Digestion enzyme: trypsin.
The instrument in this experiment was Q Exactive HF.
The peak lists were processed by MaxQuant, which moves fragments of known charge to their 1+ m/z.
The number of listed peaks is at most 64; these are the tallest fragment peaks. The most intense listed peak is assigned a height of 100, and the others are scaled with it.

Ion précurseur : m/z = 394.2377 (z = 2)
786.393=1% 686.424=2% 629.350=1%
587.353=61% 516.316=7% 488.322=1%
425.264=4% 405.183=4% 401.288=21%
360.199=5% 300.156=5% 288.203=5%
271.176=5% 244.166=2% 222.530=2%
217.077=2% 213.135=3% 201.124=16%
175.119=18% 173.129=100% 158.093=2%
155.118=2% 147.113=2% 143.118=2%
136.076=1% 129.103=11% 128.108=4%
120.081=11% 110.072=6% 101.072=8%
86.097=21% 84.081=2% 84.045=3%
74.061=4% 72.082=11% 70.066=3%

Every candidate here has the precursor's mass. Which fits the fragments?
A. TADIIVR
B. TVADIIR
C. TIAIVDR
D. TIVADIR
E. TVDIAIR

Result: B, TVADIIR. Ion types: b and y; matched: 2 for A, 7 for B, 2 for C, 3 for D and 5 for E.

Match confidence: 0.99
Peak assignments: 173.129 (a2); 587.353 (y5); 86.097 (immonium L/I); 401.288 (y3); 175.119 (y1); 201.124 (b2); 72.082 (immonium V); 516.316 (y4); 288.203 (y2); 300.156 (internal ADI); 271.176 (y2-NH3); 74.061 (a1); 158.093 (y1-NH3); 244.166 (a3); 686.424 (y6)